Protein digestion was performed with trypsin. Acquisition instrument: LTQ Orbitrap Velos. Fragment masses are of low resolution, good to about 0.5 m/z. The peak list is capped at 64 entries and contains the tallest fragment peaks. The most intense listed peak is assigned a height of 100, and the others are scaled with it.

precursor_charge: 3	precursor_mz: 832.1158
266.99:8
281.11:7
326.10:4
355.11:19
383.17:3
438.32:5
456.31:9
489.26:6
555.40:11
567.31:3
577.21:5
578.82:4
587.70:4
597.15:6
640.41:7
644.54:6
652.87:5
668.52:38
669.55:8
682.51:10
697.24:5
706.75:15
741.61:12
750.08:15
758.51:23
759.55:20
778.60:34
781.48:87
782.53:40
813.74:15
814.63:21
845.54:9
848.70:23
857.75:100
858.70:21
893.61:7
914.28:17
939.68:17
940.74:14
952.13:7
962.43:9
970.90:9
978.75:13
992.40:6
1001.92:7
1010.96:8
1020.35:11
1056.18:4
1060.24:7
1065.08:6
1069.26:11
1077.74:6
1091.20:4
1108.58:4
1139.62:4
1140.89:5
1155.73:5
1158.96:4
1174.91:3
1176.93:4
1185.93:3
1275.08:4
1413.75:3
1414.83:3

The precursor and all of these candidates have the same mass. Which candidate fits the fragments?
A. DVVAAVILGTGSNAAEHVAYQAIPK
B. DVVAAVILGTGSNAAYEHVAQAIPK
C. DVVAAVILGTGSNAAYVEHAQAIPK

C fits best. Looking at matched b and y ions, we get 17 for A, 18 for B and 20 for C.

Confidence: 99%
Assigned peaks:
438.32 → b5-H2O
456.31 → b5
555.40 → b6
668.52 → b7
669.55 → b7 M+1
706.75 → y13^2
750.08 → y14^2
778.60 → y15^2
781.48 → b8
782.53 → b8 M+1
848.70 → y17-H2O^2
857.75 → y17^2
893.61 → y8
914.28 → y18^2
939.68 → b10
970.90 → y19^2
978.75 → b11-H2O
1020.35 → y20^2
1091.20 → y22^2
1140.89 → y23^2
1155.73 → y10
1174.91 → b24^2